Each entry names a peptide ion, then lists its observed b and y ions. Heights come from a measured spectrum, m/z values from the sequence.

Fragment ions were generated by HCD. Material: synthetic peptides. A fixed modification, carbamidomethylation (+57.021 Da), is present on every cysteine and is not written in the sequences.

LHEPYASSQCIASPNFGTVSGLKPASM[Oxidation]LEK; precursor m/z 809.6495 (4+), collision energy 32
{147.11, 95}(y1) {251.15, 307}(b2) {276.16, 57}(y2) {356.18, 48}(b6^2) {380.19, 485}(b3)
{389.24, 44}(y3) {399.69, 80}(b7^2) {507.24, 90}(b9^2) {536.27, 24}(y4) {587.25, 274}(b10^2)
{588.82, 23}(y11^2) {597.98, 169}(y17^3) {623.31, 48}(y5) {626.99, 89}(y18^3) {638.35, 43}(y12^2)
{640.31, 153}(b5) {643.80, 48}(b11^2) {679.31, 45}(b12^2) {688.88, 26}(y13^2) {711.35, 336}(b6)
{717.39, 120}(y14^2) {722.83, 21}(b13^2) {790.92, 161}(y15^2) {791.40, 568}(y7) {798.38, 227}(b7)
{847.94, 108}(y16^2) {885.41, 139}(b8) {896.47, 999}(y17^2) {919.49, 129}(y8) {939.99, 523}(y18^2)
{975.50, 828}(y19^2) {987.48, 25}(b28^3) {1013.47, 206}(b9) {1030.50, 50}(b29^3) {1032.05, 181}(y20^2)
{1089.60, 115}(y10) {1112.06, 105}(y21^2) {1173.50, 257}(b10) {1176.63, 209}(y11) {1275.70, 60}(y12)
{1286.58, 37}(b11) {1357.62, 37}(b12) {1376.75, 34}(y13) {1433.77, 91}(y14) {1444.65, 26}(b13)
{1580.84, 29}(y15)

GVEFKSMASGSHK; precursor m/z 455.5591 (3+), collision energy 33
{147.11, 282}(y1) {157.10, 548}(b2) {214.62, 29}(y4^2) {258.13, 96}(y5^2) {284.17, 187}(y2)
{286.14, 75}(b3) {293.65, 55}(y6^2) {402.69, 37}(y8^2) {428.23, 271}(y4) {466.73, 433}(y9^2)
{515.26, 582}(y5) {540.27, 329}(y10^2) {586.29, 570}(y6) {604.79, 359}(y11^2) {648.34, 123}(b6)
{717.33, 320}(y7) {804.37, 999}(y8) {932.46, 169}(y9)

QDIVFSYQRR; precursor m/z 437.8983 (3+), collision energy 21
{175.12, 10}(y1) {244.09, 35}(b2) {311.67, 16}(y4^2) {331.22, 5}(y2) {355.19, 154}(y5^2)
{357.18, 10}(b3) {428.72, 999}(y6^2) {459.28, 2}(y3) {478.26, 651}(y7^2) {534.80, 261}(y8^2)
{569.29, 5}(b9^2) {592.31, 142}(y9^2)

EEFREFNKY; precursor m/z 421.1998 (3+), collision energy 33
{182.08, 999}(y1) {286.15, 555}(y4^2) {310.18, 882}(y2) {424.22, 621}(y3) {428.72, 540}(y6^2)
{502.25, 759}(y7^2) {540.76, 155}(b8^2) {562.26, 223}(b4) {566.77, 87}(y8^2) {571.29, 151}(y4)
{700.33, 76}(y5) {838.37, 45}(b6)

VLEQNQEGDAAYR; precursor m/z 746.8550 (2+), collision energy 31
{175.12, 287}(y1) {213.16, 759}(b2) {338.18, 310}(y2) {342.20, 211}(b3) {409.22, 265}(y3)
{455.21, 23}(y8^2) {470.26, 100}(b4) {480.26, 598}(y4) {512.23, 42}(y9^2) {576.26, 104}(y10^2)
{584.30, 110}(b5) {595.28, 114}(y5) {640.78, 73}(y11^2) {652.30, 984}(y6) {697.32, 97}(y12^2)
{781.35, 889}(y7) {841.41, 49}(b7) {909.41, 512}(y8) {1023.45, 999}(y9) {1151.51, 539}(y10)
{1280.55, 591}(y11) {1393.63, 54}(y12)

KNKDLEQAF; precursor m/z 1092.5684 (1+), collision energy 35
{166.09, 65}(y1) {243.15, 574}(b2) {365.18, 57}(y3) {371.24, 532}(b3) {486.27, 548}(b4)
{599.35, 589}(b5) {728.39, 999}(b6) {850.43, 341}(y7) {856.45, 731}(b7) {927.49, 723}(b8)
{964.47, 133}(y8)

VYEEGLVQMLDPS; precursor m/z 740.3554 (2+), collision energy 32
{106.05, 4}(y1) {203.10, 999}(y2) {263.14, 53}(b2) {318.13, 181}(y3) {392.18, 29}(b3)
{521.22, 17}(b4) {578.25, 28}(b5) {690.31, 21}(y6) {691.33, 151}(b6) {790.40, 51}(b7)
{918.46, 60}(b8) {1049.50, 32}(b9)

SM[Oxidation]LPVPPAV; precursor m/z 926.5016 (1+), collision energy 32
{118.09, 1}(y1) {189.12, 7}(y2) {235.07, 110}(b2) {286.18, 98}(y3) {348.16, 113}(b3)
{383.23, 999}(y4) {445.21, 36}(b4) {482.30, 4}(y5) {544.28, 38}(b5) {579.35, 25}(y6)
{641.33, 8}(b6) {692.43, 12}(y7) {738.39, 3}(b7) {809.42, 8}(b8)

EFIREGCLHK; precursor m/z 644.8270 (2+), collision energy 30
{147.11, 267}(y1) {277.12, 120}(b2) {284.17, 396}(y2) {506.77, 41}(y8^2) {571.77, 691}(b9^2)
{580.31, 143}(y9^2) {675.35, 51}(b5) {892.40, 269}(b7) {1005.48, 999}(b8) {1142.54, 303}(b9)